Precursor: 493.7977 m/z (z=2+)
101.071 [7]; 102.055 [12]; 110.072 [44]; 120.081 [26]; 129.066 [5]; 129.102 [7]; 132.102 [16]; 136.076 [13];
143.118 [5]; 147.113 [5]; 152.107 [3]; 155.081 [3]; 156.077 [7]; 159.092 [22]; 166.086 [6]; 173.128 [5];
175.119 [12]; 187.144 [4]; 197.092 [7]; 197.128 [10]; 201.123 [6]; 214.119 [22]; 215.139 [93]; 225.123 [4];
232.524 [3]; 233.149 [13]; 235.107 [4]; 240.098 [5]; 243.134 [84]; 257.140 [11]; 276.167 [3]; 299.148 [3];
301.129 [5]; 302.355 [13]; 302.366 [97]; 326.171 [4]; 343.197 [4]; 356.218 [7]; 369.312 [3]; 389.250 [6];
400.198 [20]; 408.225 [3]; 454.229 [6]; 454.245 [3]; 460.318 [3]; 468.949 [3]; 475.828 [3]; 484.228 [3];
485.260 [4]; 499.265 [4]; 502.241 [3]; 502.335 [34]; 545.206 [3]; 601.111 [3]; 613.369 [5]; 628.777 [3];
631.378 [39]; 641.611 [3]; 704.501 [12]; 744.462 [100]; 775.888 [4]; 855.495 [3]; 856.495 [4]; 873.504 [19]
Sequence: LELELLTR (0.99)
Mods: none | Monoisotopic mass: 985.5808 Da | Precursor error: +0.1 ppm | Explained intensity: 48% | Bond coverage: 7 of 7 | Measured neutral mass: 985.581 Da | Order not shown by the fragments: none
Peak annotations: 744.46 is y6, 215.14 is a2, 243.13 is b2, 631.38 is y5, 502.34 is y4, 873.50 is y7, 102.06 is Imm-E, 175.12 is y1, 356.22 is b3, 389.25 is y3, 613.37 is y5-H2O, 856.50 is y7-H2O 13C, 225.12 is b2-H2O, 485.26 is b4, 855.50 is y7-H2O, 276.17 is y2

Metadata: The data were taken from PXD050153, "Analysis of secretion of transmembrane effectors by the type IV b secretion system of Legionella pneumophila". Material from Legionella pneumophila was analysed. The study asks how transmembrane-domain effectors of Legionella pneumophila are secreted by the type IVb (Dot/Icm) secretion system. Bacterial crude membranes were separated on a sucrose density gradient into 12 fractions, and fractions were analysed by in-gel digestion and LC-MS/MS to profile effector localisation. Some inner membrane samples were urea-extracted before analysis. Digestion: trypsin. Mass spectrometer Q Exactive, fragmentation HCD.